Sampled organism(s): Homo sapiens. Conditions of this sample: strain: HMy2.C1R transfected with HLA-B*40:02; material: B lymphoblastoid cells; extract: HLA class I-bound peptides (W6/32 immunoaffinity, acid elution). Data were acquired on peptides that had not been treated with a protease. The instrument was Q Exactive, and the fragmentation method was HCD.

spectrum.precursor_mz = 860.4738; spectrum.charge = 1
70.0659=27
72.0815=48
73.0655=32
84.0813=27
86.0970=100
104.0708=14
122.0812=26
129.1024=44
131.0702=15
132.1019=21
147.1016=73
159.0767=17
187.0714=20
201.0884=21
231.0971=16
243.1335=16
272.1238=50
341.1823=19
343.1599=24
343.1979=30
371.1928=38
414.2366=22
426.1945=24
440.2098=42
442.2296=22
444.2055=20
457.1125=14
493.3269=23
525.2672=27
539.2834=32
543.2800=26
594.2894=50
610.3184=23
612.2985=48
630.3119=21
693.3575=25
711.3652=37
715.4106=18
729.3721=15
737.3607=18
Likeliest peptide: AEAVATSVL (almost certain, 99%)
Molecular formula: C37H65N9O14
Calculated mass: 859.4651 Da
Intensity explained: 44%
Explained peaks:
70.0659=27 "n/a"
72.0815=48 "immonium V"
73.0655=32 "n/a"
84.0813=27 "n/a"
86.0970=100 "immonium L/I"
104.0708=14 "n/a"
122.0812=26 "n/a"
129.1024=44 "n/a"
131.0702=15 "n/a"
132.1019=21 "y1"
147.1016=73 "n/a"
159.0767=17 "n/a"
187.0714=20 "n/a"
201.0884=21 "b2"
231.0971=16 "n/a"
243.1335=16 "n/a"
272.1238=50 "b3"
341.1823=19 "n/a"
343.1599=24 "n/a"
343.1979=30 "a4"
371.1928=38 "b4"
414.2366=22 "a5"
426.1945=24 "n/a"
440.2098=42 "n/a"
442.2296=22 "b5"
444.2055=20 "n/a"
457.1125=14 "n/a"
493.3269=23 "n/a"
525.2672=27 "b6-18"
539.2834=32 "n/a"
543.2800=26 "b6"
594.2894=50 "n/a"
610.3184=23 "n/a"
612.2985=48 "b7-18"
630.3119=21 "b7"
693.3575=25 "n/a"
711.3652=37 "b8-18"
715.4106=18 "n/a"
729.3721=15 "b8"
737.3607=18 "n/a"